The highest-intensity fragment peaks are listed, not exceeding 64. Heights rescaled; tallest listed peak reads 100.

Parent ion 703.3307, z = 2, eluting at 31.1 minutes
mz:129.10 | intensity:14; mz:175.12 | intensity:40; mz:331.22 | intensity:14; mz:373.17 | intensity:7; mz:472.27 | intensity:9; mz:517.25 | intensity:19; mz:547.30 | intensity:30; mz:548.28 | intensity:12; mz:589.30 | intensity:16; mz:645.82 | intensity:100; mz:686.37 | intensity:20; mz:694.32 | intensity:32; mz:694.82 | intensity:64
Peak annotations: 645.82 y10^2 | 694.82 precursor-17^2 | 175.12 y1 | 694.32 precursor-18^2 | 517.25 y8^2 | 589.30 y4 | 331.22 y2 | 373.17 b3
Top hit: DKEISEDEERR
How sure: 0.99
Mods: none; Chemical formula: C55H92N18O25; Calculated mass: 1404.6481 Da; Bonds covered: 5 of 10; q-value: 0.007; Protein match: Ribosome-recycling factor (frr, Q88MH7); Protein positions: 145-155; Observed mass: 1404.647 Da; Order taken from the database: K2-E3, I4-D7

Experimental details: Species of origin: Pseudomonas putida KT2440. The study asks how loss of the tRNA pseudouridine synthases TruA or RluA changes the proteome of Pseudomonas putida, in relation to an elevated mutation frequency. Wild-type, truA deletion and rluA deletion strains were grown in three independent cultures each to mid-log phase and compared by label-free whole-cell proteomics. Digestion was done with trypsin. The data come from LTQ Orbitrap XL.